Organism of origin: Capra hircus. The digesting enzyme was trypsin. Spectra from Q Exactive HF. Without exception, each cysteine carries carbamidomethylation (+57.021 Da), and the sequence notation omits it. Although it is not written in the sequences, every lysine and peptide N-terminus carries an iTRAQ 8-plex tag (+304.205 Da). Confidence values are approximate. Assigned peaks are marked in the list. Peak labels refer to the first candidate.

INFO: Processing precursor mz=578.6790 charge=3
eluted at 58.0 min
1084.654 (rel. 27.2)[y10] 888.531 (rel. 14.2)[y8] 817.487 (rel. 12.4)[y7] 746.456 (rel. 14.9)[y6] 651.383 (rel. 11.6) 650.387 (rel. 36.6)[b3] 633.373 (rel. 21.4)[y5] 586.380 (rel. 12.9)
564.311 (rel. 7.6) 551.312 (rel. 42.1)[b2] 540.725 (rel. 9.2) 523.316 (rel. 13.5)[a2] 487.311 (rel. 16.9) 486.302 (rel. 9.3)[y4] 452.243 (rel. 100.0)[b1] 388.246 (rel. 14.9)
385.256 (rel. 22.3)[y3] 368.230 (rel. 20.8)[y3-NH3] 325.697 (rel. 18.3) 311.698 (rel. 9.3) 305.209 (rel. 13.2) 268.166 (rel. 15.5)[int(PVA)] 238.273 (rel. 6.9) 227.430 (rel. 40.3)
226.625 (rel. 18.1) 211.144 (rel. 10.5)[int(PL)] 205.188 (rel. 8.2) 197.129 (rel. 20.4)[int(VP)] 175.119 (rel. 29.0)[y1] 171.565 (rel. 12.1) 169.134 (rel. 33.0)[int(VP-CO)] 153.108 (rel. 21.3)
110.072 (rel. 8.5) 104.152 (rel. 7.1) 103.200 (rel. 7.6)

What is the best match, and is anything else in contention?
M[+15.9949]VVPVAALFTPLR [0.99]

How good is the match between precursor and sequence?
Expected m/z 578.6812; deviation -3.7 ppm.

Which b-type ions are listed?
b1, b2 and b3.

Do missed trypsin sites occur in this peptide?
No missed sites.